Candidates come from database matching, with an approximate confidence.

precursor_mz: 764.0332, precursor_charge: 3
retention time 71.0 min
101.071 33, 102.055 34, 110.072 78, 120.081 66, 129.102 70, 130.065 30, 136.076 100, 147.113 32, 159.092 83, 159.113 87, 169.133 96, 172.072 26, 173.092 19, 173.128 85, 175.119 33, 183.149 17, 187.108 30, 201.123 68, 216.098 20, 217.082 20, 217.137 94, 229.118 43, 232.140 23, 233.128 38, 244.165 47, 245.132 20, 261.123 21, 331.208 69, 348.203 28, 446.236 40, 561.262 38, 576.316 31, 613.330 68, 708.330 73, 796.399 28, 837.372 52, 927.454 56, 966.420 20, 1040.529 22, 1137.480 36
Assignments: 102.06 is imm. E | 110.07 is imm. H | 120.08 is imm. F | 136.08 is imm. Y | 172.07 is GN internal | 175.12 is y1 | 201.12 is VE-CO internal | 217.14 is a2 | 229.12 is VE internal | 232.14 is y2 | 245.13 is b2 | 331.21 is y3 | 348.20 is PIH internal | 446.24 is y4 | 561.26 is y5 | 576.32 is PIHVE internal | 708.33 is y6 | 837.37 is y7 | 966.42 is y8 | 1040.53 is b9 | 1137.48 is y10
Candidate peptides: {"IMPIHVEYGIGNEEFDDVGR": 0.99}
Modifications: none
Chemical formula: C101H152N26O33S
Monoisotopic mass: 2289.0736 Da
Intensity explained: 53%
Bonds covered: 11 of 19
From protein: Recombination repair protein 1 (Rrp1, P27864)
Residues: 499-518
Organism: Drosophila melanogaster

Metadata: Sample source (organism): Drosophila melanogaster. Enzymatic digestion was performed using trypsin. Fragmentation: HCD; instrument: Q Exactive.